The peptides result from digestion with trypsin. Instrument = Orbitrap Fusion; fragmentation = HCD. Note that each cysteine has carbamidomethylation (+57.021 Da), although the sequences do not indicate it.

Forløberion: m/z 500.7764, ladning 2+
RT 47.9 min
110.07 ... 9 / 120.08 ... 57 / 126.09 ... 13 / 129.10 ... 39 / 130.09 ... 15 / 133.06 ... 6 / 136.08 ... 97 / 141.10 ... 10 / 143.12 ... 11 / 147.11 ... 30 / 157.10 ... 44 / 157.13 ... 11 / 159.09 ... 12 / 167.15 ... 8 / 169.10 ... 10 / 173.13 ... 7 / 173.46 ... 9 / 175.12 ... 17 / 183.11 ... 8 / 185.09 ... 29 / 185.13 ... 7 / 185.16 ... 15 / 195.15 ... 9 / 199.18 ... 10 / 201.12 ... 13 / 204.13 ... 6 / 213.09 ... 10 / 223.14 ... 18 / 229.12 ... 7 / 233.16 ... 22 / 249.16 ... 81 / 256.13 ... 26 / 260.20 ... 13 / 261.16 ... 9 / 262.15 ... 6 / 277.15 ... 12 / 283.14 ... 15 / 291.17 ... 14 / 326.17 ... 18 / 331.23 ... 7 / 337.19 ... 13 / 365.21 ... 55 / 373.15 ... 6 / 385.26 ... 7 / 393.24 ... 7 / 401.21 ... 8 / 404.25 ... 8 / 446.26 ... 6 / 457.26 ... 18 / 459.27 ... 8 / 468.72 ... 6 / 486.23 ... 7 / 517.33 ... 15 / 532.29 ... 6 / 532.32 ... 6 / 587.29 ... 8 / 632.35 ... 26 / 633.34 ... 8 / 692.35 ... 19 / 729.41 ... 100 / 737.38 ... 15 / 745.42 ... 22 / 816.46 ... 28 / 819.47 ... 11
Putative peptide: SPALWDAIK, 99%
Mods: none; Chemical formula: C47H73N11O13; Calculated monoisotopic mass: 999.5389 Da; Share of listed intensity explained: 26%; Cleavages seen: 7 of 8; Measured neutral mass: 999.538 Da; Order taken from the database: L4-W5
Ion assignments:
  129.10 y1-H2O
  130.09 y1-NH3
  147.11 y1
  157.10 a2
  159.09 imm W
  185.09 b2
  256.13 b3
  260.20 y2
  331.23 y3
  373.15 WDA internal
  446.26 y4
  457.26 y8++
  486.23 ALWD internal
  745.42 y6
  816.46 y7